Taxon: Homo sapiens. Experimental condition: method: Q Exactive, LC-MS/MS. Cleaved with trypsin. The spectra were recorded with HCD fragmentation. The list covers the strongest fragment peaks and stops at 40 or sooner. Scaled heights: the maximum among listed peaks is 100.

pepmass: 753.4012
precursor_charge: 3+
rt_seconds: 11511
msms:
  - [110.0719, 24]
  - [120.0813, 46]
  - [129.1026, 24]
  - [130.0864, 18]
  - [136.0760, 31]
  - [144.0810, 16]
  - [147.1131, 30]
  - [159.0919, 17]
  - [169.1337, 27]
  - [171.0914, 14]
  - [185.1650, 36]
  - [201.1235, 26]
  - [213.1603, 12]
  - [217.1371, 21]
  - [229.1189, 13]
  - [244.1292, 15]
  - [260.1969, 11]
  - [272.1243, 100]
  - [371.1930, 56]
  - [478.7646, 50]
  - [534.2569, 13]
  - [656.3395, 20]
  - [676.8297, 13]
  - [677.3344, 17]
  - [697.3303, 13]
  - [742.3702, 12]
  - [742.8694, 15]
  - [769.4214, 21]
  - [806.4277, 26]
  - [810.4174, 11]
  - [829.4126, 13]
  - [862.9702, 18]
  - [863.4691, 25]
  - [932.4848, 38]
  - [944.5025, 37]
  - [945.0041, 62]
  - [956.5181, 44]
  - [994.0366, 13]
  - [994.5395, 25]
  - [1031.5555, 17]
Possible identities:
1. [Carbamyl]-DIVYIGLRDVDPGEHYILK (0.90)
Modified residues: carbamylation on the N-terminus
Chemical formula: C103H160N26O31
Precursor error: +3.3 ppm
Intensity explained: 66%
Protein's organism: Homo sapiens
Residues whose order the peaks leave open: D1-I2, G6-D11, P12-I17
Explained peaks:
ion	m/z
y1 +K	147.1131
y2 +L	260.1969
y8	956.5181
y8++	478.7646
y14++	806.4277
y15++ +I	862.9702
y16++ +Y	944.5025
y17++ +V	994.0366
b2 +[Carbamyl]-DI	272.1243
b3 +V	371.1930
b4 +Y	534.2569
y1-H2O	129.1026
y1-NH3	130.0864
a2	244.1292
internal-IV-CO	185.1650
internal-IV	213.1603
internal-PGEHYI	697.3303
H immonium	110.0719
Y immonium	136.0760
y15++ isotope	863.4691
y16++ isotope	945.0041
y17++ isotope	994.5395